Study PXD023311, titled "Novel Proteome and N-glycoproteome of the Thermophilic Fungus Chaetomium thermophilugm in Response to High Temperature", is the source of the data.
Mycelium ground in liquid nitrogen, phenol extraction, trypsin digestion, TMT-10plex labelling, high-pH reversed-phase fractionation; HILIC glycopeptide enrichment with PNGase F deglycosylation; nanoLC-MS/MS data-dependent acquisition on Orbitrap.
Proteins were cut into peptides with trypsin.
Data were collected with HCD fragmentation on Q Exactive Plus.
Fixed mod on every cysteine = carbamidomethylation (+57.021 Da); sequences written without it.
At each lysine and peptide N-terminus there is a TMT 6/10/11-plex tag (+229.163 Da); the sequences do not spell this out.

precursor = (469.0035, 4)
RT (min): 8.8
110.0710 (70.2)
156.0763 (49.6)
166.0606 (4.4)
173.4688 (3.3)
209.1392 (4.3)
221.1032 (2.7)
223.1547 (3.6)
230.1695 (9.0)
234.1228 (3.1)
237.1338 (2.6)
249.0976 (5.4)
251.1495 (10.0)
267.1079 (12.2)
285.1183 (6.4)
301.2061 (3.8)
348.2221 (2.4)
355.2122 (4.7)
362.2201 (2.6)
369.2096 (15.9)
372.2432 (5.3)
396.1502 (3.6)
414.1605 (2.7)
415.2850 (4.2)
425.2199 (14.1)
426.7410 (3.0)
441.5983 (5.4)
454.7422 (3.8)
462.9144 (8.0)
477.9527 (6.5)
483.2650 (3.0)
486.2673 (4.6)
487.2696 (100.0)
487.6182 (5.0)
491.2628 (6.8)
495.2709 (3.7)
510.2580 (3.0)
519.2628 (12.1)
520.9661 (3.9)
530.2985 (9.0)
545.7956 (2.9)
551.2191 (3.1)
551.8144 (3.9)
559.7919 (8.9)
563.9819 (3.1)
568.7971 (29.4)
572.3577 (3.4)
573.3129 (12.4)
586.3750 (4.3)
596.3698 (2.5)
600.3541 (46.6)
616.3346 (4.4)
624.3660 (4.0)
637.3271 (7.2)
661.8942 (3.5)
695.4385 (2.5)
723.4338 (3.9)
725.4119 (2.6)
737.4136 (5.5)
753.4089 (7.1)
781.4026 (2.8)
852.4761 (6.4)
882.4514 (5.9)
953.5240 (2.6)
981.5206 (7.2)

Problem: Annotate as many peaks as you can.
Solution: 156.0763 is y_1, 285.1183 is y_2, 414.1605 is y_3, 551.2191 is y_4, 454.7422 is y_5^2+, 519.2628 is y_6^2+, 568.7971 is y_7^2+, 637.3271 is y_8^2+, 425.2199 is y_8^3+, 462.9144 is y_9^3+, 301.2061 is b_1, 372.2432 is b_2, 487.2696 is b_3, 600.3541 is b_4, 737.4136 is b_5, 369.2096 is b_5^2+, 483.2650 is b_7^2+, 661.8942 is b_8^2+, 441.5983 is b_8^3+, 530.2985 is b_10^3+, 573.3129 is b_11^3+, 267.1079 is y_2-H2O, 396.1502 is y_3-H2O, 510.2580 is y_6-H2O^2+, 559.7919 is y_7-H2O^2+, 572.3577 is a_4, 209.1392 is HV-CO internal, 223.1547 is LH-CO internal, 237.1338 is HV internal, 251.1495 is LH internal, 586.3750 is VEK internal, 624.3660 is EKH internal, 723.4338 is HVEK internal, 753.4089 is EKHE internal, 110.0710 is H immonium, 230.1695 is cleaved tag

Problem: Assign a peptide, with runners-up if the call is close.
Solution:
  AADLHVEKHEEH (prob. 99%)

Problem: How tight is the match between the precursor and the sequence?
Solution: Referenced to the computed m/z of 469.0047, the error is -2.5 ppm.

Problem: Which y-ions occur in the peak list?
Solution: y1, y2, y3, y4, y5, y6, y7, y8 and y9.

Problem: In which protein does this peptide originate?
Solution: Uncharacterized protein (CTHT_0002640, G0RZE1, Chaetomium thermophilum), residues 80 to 91.

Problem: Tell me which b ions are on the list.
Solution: b1, b2, b3, b4, b5, b7, b8, b10 and b11.